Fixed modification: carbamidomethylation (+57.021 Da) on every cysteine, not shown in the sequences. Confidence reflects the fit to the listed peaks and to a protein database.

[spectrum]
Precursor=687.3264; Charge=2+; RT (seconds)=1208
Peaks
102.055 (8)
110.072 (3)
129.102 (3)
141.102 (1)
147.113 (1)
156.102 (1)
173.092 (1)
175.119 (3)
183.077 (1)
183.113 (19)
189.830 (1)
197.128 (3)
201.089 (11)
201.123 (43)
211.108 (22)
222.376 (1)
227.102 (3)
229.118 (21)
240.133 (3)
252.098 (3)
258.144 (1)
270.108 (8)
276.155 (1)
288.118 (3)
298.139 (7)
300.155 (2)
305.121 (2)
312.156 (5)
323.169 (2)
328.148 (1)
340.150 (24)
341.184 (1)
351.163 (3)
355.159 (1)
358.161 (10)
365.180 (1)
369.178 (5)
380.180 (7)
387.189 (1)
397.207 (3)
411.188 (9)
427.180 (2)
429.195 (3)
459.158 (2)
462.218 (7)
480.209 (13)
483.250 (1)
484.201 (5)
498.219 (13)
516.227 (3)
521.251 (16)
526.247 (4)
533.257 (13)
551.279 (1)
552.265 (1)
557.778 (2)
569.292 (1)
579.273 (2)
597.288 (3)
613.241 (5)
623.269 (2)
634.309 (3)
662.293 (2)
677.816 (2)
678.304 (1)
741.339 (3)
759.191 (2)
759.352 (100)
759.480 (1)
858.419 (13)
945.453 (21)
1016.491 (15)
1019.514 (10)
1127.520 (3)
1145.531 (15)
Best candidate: EVEASVPEAGEEK, probability 0.99
Elemental formula: C57H92N14O25; Precursor mass error: +1.8 ppm; Matched intensity: 78%; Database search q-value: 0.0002; From protein: Proline dehydrogenase (PSYICH_LOCUS14308, A0A9P0D8L2); Residues: 172-184; Species: Psylliodes chrysocephalus; Measured neutral mass: 1372.638 Da; Order not fixed by the main ion series: E1-V2, G10-E11
Explained peaks: 102.055 a1, 129.102 y1-H2O, 147.113 y1, 173.092 internal EA-CO, 183.077 internal EA-H2O, 197.128 internal VP, 201.089 internal EA, 201.123 a2, 211.108 b2-H2O, 227.102 internal PE, 229.118 b2, 258.144 y2-H2O, 270.108 internal EAS-H2O, 276.155 y2, 288.118 internal EAS, 298.139 internal PEA, 300.155 internal VEA, 340.150 b3-H2O, 355.159 internal PEAG, 358.161 b3, 380.180 y7^2, 387.189 y3-H2O, 397.207 internal VPEA, 411.188 b4-H2O, 429.195 b4, 462.218 y4, 484.201 internal PEAGE, 498.219 b5-H2O, 516.227 b5, 533.257 y5, 597.288 b6-H2O, 613.241 internal PEAGEE, 662.293 y6, 741.339 y7-H2O, 759.352 y7, 858.419 y8, 945.453 y9, 1016.491 y10, 1127.520 y11-H2O, 1145.531 y11

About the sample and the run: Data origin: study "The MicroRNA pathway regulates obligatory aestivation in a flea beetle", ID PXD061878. Species sampled: Psylliodes chrysocephalus. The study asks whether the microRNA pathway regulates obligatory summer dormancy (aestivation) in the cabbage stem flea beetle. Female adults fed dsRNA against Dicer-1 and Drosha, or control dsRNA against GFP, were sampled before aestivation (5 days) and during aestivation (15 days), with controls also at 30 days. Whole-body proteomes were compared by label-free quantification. The sample: material: whole body, adult females (pool of 4). Proteins were subjected to digestion with trypsin. Run on Q Exactive, fragmented with HCD.